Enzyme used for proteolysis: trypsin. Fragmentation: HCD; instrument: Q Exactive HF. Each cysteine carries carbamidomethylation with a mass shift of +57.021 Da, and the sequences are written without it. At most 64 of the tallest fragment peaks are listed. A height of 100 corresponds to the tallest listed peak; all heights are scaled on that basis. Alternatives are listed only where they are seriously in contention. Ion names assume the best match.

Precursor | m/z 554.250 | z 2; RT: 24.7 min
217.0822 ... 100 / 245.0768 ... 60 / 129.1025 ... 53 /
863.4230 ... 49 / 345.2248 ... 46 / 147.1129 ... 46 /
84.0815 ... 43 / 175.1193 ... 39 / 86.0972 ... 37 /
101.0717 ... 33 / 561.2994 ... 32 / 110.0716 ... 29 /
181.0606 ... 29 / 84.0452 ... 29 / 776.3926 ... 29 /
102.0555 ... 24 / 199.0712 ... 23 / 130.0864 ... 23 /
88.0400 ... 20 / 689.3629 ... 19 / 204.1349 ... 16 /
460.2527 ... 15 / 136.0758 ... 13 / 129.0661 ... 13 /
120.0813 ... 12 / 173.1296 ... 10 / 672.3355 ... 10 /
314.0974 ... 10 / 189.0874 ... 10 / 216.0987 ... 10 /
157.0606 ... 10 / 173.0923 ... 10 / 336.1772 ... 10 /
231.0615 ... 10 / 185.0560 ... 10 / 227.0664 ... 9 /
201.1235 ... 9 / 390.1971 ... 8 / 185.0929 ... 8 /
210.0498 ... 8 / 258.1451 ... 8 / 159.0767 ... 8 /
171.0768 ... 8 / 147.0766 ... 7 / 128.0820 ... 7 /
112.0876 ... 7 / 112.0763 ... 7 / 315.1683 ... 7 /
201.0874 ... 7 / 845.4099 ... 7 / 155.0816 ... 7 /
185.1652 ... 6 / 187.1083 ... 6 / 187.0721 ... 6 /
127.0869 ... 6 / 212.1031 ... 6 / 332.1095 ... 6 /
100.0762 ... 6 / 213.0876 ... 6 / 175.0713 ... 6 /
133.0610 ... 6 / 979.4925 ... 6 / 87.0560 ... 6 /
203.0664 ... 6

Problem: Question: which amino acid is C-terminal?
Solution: Residue: arginine (R).

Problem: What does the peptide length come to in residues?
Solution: It has 10 residues.

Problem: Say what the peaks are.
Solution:
- 175.1193: y1 +R
- 345.2248: y3 +GL
- 460.2527: y4 +D
- 561.2994: y5 +T
- 689.3629: y6 +Q
- 776.3926: y7 +S
- 863.4230: y8 +S
- 245.0768: b2 +DE
- 332.1095: b3 +S
- 672.3355: y6-NH3
- 336.1772: y6-H2O^2
- 845.4099: y8-H2O
- 227.0664: b2-H2O
- 314.0974: b3-H2O
- 88.0400: a1
- 217.0822: a2
- 147.0766: int. SS-CO
- 157.0606: int. SS-H2O
- 175.0713: int. SS
- 216.0987: int. SQ
- 84.0452: E-H2O immonium
- 86.0972: L/I immonium
- 101.0717: Q immonium
- 102.0555: E immonium
- 112.0876: R-NH3 immonium

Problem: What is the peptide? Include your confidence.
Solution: DESSQTDGLR
ID confidence: firm